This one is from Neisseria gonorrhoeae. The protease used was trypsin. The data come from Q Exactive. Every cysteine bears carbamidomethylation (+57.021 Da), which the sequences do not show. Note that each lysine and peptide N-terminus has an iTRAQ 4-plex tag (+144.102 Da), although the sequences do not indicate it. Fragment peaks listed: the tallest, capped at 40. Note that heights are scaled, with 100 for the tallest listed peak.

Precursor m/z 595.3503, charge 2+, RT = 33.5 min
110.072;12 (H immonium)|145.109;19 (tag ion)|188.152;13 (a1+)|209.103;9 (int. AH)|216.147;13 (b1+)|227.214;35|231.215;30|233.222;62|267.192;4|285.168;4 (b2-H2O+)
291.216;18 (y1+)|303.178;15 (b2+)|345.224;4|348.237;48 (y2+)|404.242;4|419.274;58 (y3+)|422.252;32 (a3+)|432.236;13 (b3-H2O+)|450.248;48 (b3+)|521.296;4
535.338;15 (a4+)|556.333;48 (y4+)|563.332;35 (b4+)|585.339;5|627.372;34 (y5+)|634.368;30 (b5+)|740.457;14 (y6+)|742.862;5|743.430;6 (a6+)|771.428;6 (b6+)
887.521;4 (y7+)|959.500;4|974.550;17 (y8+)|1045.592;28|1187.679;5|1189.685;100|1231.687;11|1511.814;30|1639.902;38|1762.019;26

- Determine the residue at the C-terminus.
  It is lysine (K).

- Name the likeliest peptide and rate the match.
  ASFLAHAGK (prob. 0.99)

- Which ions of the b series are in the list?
  b1, b2, b3, b4, b5 and b6.